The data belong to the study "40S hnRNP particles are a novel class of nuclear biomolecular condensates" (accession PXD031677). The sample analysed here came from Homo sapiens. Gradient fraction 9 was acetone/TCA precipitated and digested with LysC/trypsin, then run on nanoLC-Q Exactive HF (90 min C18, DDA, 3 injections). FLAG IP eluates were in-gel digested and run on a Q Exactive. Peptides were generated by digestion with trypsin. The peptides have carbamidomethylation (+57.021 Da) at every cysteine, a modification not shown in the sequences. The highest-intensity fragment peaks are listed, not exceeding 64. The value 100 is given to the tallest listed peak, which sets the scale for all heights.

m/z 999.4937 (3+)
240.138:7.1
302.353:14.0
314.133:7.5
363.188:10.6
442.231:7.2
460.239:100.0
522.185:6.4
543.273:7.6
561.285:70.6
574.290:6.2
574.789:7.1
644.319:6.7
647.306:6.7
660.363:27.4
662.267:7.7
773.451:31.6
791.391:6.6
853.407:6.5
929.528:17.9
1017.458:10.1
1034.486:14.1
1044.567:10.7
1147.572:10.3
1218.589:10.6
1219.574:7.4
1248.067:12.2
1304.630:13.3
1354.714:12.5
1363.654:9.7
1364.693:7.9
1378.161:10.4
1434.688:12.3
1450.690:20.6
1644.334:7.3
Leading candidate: KLFIGGLSFETTEESLRN(+0.98)YYEQWGK
Match confidence: very low, 30%
Also possible: KLFIGGLSFETTEESLRNYYEQ(+0.98)WGK (very low, 5%); none of these (medium, 65%)
These differ only in where the modification sits.
Marked peaks (best match):
- y5, 647.306
- y16++, 1017.458
- y20++, 1219.574
- y21++, 1248.067
- y22++, 1304.630
- y23++, 1378.161
- y24++, 1434.688